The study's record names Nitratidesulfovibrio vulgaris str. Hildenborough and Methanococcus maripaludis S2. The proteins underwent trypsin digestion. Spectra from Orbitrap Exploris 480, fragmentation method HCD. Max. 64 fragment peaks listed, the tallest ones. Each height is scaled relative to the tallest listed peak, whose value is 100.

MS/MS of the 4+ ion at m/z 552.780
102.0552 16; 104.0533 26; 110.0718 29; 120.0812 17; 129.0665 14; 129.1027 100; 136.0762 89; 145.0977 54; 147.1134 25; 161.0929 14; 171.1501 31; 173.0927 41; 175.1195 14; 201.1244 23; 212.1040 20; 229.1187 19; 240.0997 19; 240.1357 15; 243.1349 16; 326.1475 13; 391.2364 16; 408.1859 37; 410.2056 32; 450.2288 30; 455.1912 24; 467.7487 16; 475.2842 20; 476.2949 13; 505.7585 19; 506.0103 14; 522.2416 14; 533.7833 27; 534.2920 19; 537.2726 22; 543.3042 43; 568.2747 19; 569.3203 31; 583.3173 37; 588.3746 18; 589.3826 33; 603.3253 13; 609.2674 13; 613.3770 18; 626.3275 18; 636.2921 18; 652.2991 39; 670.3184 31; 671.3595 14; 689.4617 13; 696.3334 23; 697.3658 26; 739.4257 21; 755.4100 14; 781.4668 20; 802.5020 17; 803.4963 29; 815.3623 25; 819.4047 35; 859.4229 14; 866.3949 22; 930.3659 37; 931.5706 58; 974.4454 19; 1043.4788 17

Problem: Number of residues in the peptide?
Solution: It has 18 residues.

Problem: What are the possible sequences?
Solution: TSHELQKIEVIDYDDM(+15.99)KK 0.99

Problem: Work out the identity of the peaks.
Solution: 102.0552 immonium E | 104.0533 immonium M | 110.0718 immonium H | 129.1027 y1-H2O | 136.0762 immonium Y | 147.1134 y1 | 161.0929 a2 | 326.1475 b3 | 408.1859 y6++ | 455.1912 b4 | 505.7585 y16++++ | 506.0103 y16++++ isotope | 522.2416 y8++ | 533.7833 b9++ | 537.2726 y4 | 568.2747 b5 | 583.3173 b10++ | 636.2921 y10++ | 652.2991 y5 | 696.3334 b6 | 697.3658 b12++ | 815.3623 y6 | 866.3949 y7-CH4SO | 1043.4788 y8